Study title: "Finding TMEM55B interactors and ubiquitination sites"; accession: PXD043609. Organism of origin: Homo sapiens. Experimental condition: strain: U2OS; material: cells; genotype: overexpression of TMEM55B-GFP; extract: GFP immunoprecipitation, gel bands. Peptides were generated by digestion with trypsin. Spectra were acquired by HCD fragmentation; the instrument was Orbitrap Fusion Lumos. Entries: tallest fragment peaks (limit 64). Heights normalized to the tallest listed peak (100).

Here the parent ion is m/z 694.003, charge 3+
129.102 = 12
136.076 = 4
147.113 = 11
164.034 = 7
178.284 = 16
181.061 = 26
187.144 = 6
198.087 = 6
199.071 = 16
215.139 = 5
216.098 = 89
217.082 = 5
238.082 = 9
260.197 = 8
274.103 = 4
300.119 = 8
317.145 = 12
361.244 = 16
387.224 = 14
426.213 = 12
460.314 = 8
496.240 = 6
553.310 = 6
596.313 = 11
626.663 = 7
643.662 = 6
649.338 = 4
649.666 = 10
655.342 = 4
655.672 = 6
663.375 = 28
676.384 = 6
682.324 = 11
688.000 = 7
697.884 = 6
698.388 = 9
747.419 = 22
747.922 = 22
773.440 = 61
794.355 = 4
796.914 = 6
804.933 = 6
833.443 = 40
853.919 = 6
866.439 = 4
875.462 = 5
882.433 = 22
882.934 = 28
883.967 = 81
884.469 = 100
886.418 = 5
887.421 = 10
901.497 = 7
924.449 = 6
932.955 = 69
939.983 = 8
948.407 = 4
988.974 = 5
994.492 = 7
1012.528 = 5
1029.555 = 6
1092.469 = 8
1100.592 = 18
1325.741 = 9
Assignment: SQTGDVS[Phospho]PKAQQPSEVTLK, near certain, 99%
PTMs: phosphorylation on S7
Calculated mass: 2078.9885 Da
Share of listed intensity explained: 79%
Bonds covered: 13 of 18
Protein match: Arf-GAP with SH3 domain, ANK repeat and PH domain-containing protein 1 (ASAP1, Q9ULH1)
Taxon: Homo sapiens
Peaks accounted for: y1 (147.113) | y2 (260.197) | y3 (361.244) | y4 (460.314) | y6 (676.384) | y7 (773.440) | y7++ (387.224) | y8 (901.497) | y9 (1029.555) | y10 (1100.592) | y12 (1325.741) | y12++ (663.375) | y15++ (853.919) | y16++ (882.433) | y17++ (932.955) | b2 (216.098) | b3 (317.145) | y1-H2O (129.102) | y8-NH3 (884.469) | y9-NH3 (1012.528) | y13-H3PO4++ (697.884) | y14-H3PO4++ (747.419) | y15-H3PO4++ (804.933) | y16-H3PO4++ (833.443) | y17-H3PO4++ (883.967) | y17-NH3++ (924.449) | b2-H2O (198.087) | b2-NH3 (199.071) | b3-NH3 (300.119) | precursor-H2O+++ (688.000) | int. TL-CO (187.144) | int. TL (215.139) | int. SE (217.082) | int. TGD (274.103) | int. PKAQQ (553.310) | y13-H3PO4++ 13C (698.388) | y14-H3PO4++ 13C (747.922) | y16++ 13C (882.934)